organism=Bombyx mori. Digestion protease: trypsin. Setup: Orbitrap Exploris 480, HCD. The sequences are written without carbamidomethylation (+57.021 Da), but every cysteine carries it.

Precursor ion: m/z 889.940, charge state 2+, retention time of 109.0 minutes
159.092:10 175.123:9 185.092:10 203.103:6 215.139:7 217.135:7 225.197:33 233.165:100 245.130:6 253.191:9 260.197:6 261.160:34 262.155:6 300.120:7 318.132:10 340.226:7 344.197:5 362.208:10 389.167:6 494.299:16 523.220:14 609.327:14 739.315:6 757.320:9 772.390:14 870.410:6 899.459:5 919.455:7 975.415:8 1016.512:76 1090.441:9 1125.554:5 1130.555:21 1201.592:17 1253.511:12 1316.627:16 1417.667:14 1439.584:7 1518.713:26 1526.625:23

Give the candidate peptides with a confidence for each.
FITTDANPFYDSFIK
Estimated confidence: 0.99

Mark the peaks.
185.092 internal TT-H2O, 203.103 internal TT, 215.139 internal IT, 217.135 internal PF-CO, 233.165 a2, 245.130 internal PF, 260.197 y2, 261.160 b2, 300.120 internal TTD-H2O, 318.132 internal TTD, 344.197 b3-H2O, 362.208 b3, 389.167 internal TTDA, 494.299 y4, 523.220 internal PFYD, 609.327 y5, 757.320 internal PFYDSF, 772.390 y6, 919.455 y7, 1016.512 y8, 1130.555 y9, 1201.592 y10, 1316.627 y11, 1417.667 y12, 1518.713 y13

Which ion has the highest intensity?
m/z 233.165 is due to a2, that is, the first 2 residues (FI), charge 1+, minus CO.

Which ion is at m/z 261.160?
m/z 261.160 is labelled b2, which refers to the first 2 residues (FI), charge 1+.

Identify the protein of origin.
leucine--tRNA ligase (A0A8R2M102), residues 200 to 214.